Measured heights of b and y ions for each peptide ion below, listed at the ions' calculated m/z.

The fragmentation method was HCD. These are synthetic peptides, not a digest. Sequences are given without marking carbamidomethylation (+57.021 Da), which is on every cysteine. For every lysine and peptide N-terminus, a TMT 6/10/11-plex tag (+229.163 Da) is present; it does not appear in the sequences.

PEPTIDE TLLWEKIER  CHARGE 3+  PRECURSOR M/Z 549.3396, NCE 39
175.119 999 y1
304.162 70 y2
331.218 240 b1
387.755 210 y4++
417.246 40 y3
444.302 360 b2
452.277 30 y5++
545.316 100 y6++
557.386 490 b3
615.387 400 b6++
658.400 160 y8++
671.929 100 b7++
736.450 300 b8++
743.465 120 b4
774.503 20 y4
872.508 80 b5
903.546 20 y5
1089.625 40 y6
1202.709 10 y7

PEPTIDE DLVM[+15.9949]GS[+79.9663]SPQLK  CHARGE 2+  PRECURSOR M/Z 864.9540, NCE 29
345.197 899 b1
376.276 999 y1
458.281 759 b2
489.360 340 y2
557.350 939 b3
617.418 50 y3
704.385 180 b4
714.471 689 y4
761.406 90 b5
801.503 669 y5

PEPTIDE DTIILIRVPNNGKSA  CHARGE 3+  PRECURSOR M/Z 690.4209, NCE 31
345.197 642 b1
446.245 285 b2
458.756 642 y7++
508.290 143 y8++
527.845 785 b7++
559.329 428 b3
577.379 428 b8++
586.341 71 y9++
591.366 214 y4
642.883 214 y10++
672.413 714 b4
682.927 143 b10++
699.425 285 y11++
705.409 214 y5
739.948 143 b11++
755.967 428 y12++
785.497 571 b5
812.509 357 y13++
819.452 71 y6
863.033 714 y14++
898.581 143 b6
916.505 999 y7
1015.573 285 y8

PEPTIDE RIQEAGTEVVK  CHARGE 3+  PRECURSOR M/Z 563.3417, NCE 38
193.639 60 b1++
238.176 40 y2++
250.181 20 b2++
287.710 10 y3++
314.211 70 b3++
376.276 949 y1
378.732 310 b4++
386.271 50 b1
414.250 130 b5++
442.761 170 b6++
475.344 999 y2
493.285 210 b7++
499.355 30 b2
557.806 839 b8++
574.413 380 y3
607.341 220 b9++
627.414 20 b3
656.875 60 b10++
703.455 130 y4
756.457 40 b4
804.503 30 y5
827.494 20 b5
861.524 60 y6
884.515 30 b6
932.561 40 y7
985.563 20 b7
1114.605 110 b8
1213.674 30 b9
1312.742 20 b10

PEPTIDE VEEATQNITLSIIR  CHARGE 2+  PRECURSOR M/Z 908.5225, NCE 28
175.119 929 y1
329.239 999 b1
458.281 719 b2
488.319 200 y4
587.324 629 b3
658.361 420 b4
702.451 180 y6
759.409 220 b5
929.578 210 y8
1001.510 370 b7
1057.636 320 y9
1158.684 320 y10
1229.721 380 y11
1358.764 420 y12
1487.806 380 y13

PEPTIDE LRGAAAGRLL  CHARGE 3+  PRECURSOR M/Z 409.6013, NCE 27
132.102 291 y1
245.186 166 y2
250.181 520 b2++
265.176 104 y5++
278.692 125 b3++
300.695 104 y6++
314.211 62 b4++
343.254 125 b1
349.729 125 b5++
385.248 208 b6++
413.758 250 b7++
442.775 42 y9++
458.309 604 y4
491.809 62 b8++
529.346 999 y5
600.383 624 y6
671.420 146 y7
728.441 271 y8

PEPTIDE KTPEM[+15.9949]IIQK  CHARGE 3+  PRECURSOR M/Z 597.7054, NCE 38
294.218 154 b1++
344.742 384 b2++
376.276 768 y1
457.789 922 b4++
504.334 999 y2
531.307 538 b5++
587.428 154 b1
587.849 307 b6++
617.418 768 y3
644.391 154 b7++
688.476 77 b2
730.502 230 y4
914.571 77 b4

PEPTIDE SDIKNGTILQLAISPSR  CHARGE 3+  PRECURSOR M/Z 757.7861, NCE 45
175.119 390 y1
262.151 30 y2
317.202 160 b1
359.204 270 y3
432.229 999 b2
446.236 250 y4
451.789 90 b4++
508.811 100 b5++
537.321 220 b6++
545.313 170 b3
559.320 110 y5
587.845 539 b7++
599.861 30 y11++
644.387 400 b8++
700.929 250 b9++
743.441 170 y7
764.959 200 b10++
821.501 40 b11++
871.500 120 y8
984.584 140 y9
1016.614 40 b5
1097.668 70 y10
1198.715 30 y11
1255.737 50 y12
1287.767 40 b8
1369.780 30 y13

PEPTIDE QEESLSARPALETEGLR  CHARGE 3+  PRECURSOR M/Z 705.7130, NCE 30
175.119 705 y1
345.224 353 y3
358.229 176 b1
487.271 176 b2
493.269 176 y9++
565.804 529 b8++
575.315 235 y5
616.314 235 b3
649.849 59 b10++
703.346 235 b4
704.357 176 y6
706.896 59 y13++
750.412 235 y14++
770.912 294 b12++
814.934 176 y15++
816.430 235 b5
817.441 176 y7
821.436 118 b13++
879.455 294 y16++
885.957 529 b14++
888.479 176 y8
903.462 176 b6
914.468 588 b15++
971.010 353 b16++
974.499 59 b7
985.531 999 y9

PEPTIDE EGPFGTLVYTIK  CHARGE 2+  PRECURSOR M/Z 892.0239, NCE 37
359.213 729 b1
376.276 999 y1
416.234 430 b2
489.360 400 y2
513.287 70 b3
590.407 549 y3
660.355 230 b4
712.921 10 y11++
717.377 200 b5
753.471 699 y4
818.425 480 b6
852.539 320 y5
931.509 559 b7
965.623 210 y6
1030.577 539 b8
1066.671 90 y7
1123.692 160 y8
1193.640 250 b9
1270.761 50 y9
1294.688 160 b10
1367.814 80 y10
1407.772 90 b11
1424.835 170 y11

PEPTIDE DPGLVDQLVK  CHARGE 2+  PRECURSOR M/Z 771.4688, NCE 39
345.197 999 b1
376.276 450 y1
442.250 20 b2
475.344 210 y2
499.271 90 b3
588.428 110 y3
599.374 50 y9++
612.355 150 b4
711.424 80 b5
716.487 200 y4
826.451 180 b6
831.514 120 y5
930.582 60 y6
954.509 80 b7
1043.666 30 y7
1067.593 60 b8
1100.688 20 y8
1166.662 40 b9
1197.740 210 y9

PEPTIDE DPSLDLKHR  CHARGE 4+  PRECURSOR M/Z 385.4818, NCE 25
156.593 10 y2++
175.119 70 y1
261.511 30 y4+++
299.854 30 y5+++
312.178 30 y2
335.222 100 y3++
337.548 30 y6+++
345.197 260 b1
391.764 250 y4++
398.910 40 y8+++
442.250 110 b2
449.277 999 y5++
505.819 460 y6++
529.282 390 b3
549.335 90 y7++
614.371 20 b7++
642.366 20 b4
757.393 40 b5

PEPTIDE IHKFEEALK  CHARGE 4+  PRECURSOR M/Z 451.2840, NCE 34
240.660 310 b2++
245.184 60 y2++
279.862 220 b3+++
328.885 160 b4+++
343.254 130 b1
371.899 470 b5+++
376.276 999 y1
414.913 509 b6+++
419.289 769 b3++
438.592 200 b7+++
480.313 40 b2
489.360 539 y2
492.823 180 b4++
557.345 290 b5++
560.397 250 y3
621.866 420 b6++
657.385 220 b7++
661.908 20 y7++
689.440 110 y4
818.482 30 y5